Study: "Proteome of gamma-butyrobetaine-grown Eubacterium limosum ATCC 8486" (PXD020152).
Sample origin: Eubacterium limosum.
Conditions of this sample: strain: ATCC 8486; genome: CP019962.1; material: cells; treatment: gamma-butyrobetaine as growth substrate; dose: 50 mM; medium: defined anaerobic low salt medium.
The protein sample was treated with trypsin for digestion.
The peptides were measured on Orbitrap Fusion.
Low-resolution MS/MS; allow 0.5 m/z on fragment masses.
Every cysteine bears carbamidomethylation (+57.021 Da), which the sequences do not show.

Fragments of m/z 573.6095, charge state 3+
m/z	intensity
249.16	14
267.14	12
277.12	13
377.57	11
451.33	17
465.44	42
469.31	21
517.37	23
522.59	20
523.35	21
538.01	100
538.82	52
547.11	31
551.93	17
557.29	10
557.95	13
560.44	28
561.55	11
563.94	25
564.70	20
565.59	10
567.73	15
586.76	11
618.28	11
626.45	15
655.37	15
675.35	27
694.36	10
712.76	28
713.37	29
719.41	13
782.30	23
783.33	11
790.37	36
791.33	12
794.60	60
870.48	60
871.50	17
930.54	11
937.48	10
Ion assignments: y5+ 547.11 | y6+ +A 618.28 | y7+ +G 675.35 | y8+ +D 790.37 | y9+ +F 937.48 | y9++ 469.31 | y13++ 712.76 | y14++ +Y 794.60 | b6+ 782.30 | b7++ +F 465.44 | b8++ +D 522.59 | b10++ +GA 586.76 | b2-H2O+ 277.12 | a2+ 267.14 | parent-H2O+++ 567.73 | b6+ iso1 783.33 | y8+ iso1 791.33
Best hit: MYKDPFFDGAAETVK (confident)
Modifications: none | Elemental formula: C79H115N17O24S | Backbone bonds with an ion: 7 of 14 | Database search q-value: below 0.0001 | Precursor neutral mass: 1717.807 Da | Residues whose order the peaks leave open: K3-F6, A11-K15